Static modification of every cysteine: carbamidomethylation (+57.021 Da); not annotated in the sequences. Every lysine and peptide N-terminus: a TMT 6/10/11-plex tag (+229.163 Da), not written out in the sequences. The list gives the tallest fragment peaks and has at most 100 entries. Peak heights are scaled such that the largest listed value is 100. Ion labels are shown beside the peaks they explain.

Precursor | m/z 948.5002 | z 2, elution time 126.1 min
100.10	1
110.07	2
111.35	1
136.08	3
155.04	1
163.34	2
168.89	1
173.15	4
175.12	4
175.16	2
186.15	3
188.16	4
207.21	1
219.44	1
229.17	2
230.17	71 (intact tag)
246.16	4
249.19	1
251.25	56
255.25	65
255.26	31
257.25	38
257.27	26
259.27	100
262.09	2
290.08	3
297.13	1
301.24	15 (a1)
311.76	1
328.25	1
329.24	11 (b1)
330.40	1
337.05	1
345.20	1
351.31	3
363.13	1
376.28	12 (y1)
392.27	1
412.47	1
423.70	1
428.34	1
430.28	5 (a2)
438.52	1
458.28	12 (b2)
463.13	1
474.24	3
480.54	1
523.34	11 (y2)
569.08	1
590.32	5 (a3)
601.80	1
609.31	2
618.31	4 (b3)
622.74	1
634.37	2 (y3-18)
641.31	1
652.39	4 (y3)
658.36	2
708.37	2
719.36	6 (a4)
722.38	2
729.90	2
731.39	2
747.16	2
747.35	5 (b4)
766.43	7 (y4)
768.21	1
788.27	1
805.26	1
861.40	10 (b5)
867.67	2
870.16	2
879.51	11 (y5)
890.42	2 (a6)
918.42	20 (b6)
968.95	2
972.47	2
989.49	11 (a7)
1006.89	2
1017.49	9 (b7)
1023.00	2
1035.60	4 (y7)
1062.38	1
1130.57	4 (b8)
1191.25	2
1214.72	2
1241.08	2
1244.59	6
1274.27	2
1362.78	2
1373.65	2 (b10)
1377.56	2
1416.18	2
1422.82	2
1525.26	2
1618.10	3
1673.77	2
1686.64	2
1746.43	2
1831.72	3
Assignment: VECENGVLNEFK
How sure: very strong
Formula: C77[13C]8H136N18[15N]2O26S
Precursor mass error: -0.3 ppm
Share of listed intensity explained: 35%
Bond coverage: 11 of 11
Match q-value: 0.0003
Observed mass: 1894.986 Da
Order not shown by the fragments: none

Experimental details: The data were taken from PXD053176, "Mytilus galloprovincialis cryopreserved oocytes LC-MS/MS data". The sample analysed here came from Mytilus galloprovincialis. The sample: material: oocytes; multiplexed conditions: seawater control, DMSO 1.5 M, ethylene glycol 1.5 M, each cryoprotectant with flash freezing or monitored slow freezing; fraction: 3. The digesting enzyme was trypsin. Instrument | LTQ Orbitrap Elite.